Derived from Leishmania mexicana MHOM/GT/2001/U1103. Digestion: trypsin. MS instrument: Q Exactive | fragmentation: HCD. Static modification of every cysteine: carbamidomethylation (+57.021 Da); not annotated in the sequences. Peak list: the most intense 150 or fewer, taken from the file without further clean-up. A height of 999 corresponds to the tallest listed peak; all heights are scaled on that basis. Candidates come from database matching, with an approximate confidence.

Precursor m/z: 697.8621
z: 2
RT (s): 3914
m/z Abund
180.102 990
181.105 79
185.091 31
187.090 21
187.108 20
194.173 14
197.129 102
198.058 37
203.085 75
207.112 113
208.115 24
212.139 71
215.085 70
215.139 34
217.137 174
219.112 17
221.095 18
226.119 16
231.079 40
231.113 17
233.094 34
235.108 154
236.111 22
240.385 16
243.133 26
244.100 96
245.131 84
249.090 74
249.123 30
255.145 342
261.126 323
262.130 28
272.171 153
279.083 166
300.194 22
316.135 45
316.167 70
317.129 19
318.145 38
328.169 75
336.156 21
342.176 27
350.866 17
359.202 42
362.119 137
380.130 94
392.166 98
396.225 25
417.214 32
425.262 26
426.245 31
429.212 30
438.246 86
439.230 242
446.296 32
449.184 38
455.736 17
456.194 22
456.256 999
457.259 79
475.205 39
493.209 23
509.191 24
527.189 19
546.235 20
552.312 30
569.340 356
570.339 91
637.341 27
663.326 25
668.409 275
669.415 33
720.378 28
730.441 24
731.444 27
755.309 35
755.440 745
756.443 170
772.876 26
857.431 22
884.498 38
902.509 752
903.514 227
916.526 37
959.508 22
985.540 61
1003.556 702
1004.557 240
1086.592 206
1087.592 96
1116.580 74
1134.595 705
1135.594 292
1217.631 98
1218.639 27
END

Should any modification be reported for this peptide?
Yes, specifically oxidation on M2.

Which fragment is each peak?
int(PS) 185.091, int(SV) 187.108, b2-64 197.129, int(FS-28) 207.112, int(FS-28) iso1 208.115, int(MT-18) 215.085, int(TF-18) 231.113, int(MT) 233.094, int(FS) 235.108, int(FS) iso1 236.111, int(TF) 249.123, y2-17 255.145, b2 261.126, b2 iso1 262.130, y2 272.171, int(M[Oxidation]M) 279.083, int(SVI) 300.194, int(TFS-18) 318.145, b3-64 328.169, int(TFS) 336.156, y3-17 342.176, y3 359.202, int(M[Oxidation]MT-18) 362.119, int(M[Oxidation]MT) 380.130, b3 392.166, y4-18 438.246, y4-17 439.230, y4 456.256, y4 iso1 457.259, b4-18 475.205, y5-17 552.312, y5 569.340, y5 iso1 570.339, y6 668.409, y6 iso1 669.415, y7 755.440, y7 iso1 756.443, y8-18 884.498, y8 902.509, y8 iso1 903.514, y9-18 985.540, y9 1003.556, y9 iso1 1004.557, y10-18 1116.580, y10 1134.595, y10 iso1 1135.594, y11-64 1217.631, y11-64 iso1 1218.639

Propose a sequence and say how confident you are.
  IM[Oxidation]MTFSVIPSPR (confidence 99%)

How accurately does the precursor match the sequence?
Calc. m/z 697.8622, error -0.1 ppm.

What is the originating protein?
Tubulin beta chain (LMXM_32_0794, E9B3R4), residues 213 to 224; the same sequence is also encoded elsewhere (other genes: 3).

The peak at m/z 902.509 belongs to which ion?
The signal at m/z 902.509 corresponds to y8, namely the last 8 residues (FSVIPSPR), charge 1+.